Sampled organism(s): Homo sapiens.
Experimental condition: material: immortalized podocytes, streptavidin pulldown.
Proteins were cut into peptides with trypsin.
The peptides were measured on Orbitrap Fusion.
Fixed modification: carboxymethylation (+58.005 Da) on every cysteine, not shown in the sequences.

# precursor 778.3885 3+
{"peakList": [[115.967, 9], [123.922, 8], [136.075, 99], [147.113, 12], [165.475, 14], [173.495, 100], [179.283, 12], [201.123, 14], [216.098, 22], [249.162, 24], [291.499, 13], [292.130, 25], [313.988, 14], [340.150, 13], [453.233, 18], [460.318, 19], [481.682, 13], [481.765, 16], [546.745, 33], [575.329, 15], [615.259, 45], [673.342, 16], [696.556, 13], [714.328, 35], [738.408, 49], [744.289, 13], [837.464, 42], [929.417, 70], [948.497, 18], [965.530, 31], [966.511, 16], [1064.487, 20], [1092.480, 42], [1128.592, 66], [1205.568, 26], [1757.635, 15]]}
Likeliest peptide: CRAPEVSQYIYQVYDSILK
Assignment confidence: firm
Chemical formula: C105H161N25O33S
Theoretical neutral mass: 2332.1409 Da
Intensity explained: 68%
Bonds covered: 11 of 18
Protein match: AP-2 complex subunit beta (AP2B1, P63010)
Residues: 918-936
Species: Homo sapiens
Measured neutral mass: 2332.144 Da
Residues whose order the peaks leave open: C1-E5, S7-Q8, S16-L18
Ion assignments: imm(Y) (136.075), y_1 (147.113), internal-SI (201.123), internal-SQ (216.098), internal-QY (292.130), y_4 (460.318), b_9(2+) (546.745), y_5 (575.329), b_5 (615.259), b_6 (714.328), y_6 (738.408), y_7 (837.464), b_8 (929.417), y_8-NH3 (948.497), y_8 (965.530), a_9 (1064.487), b_9 (1092.480), y_9 (1128.592), b_10 (1205.568)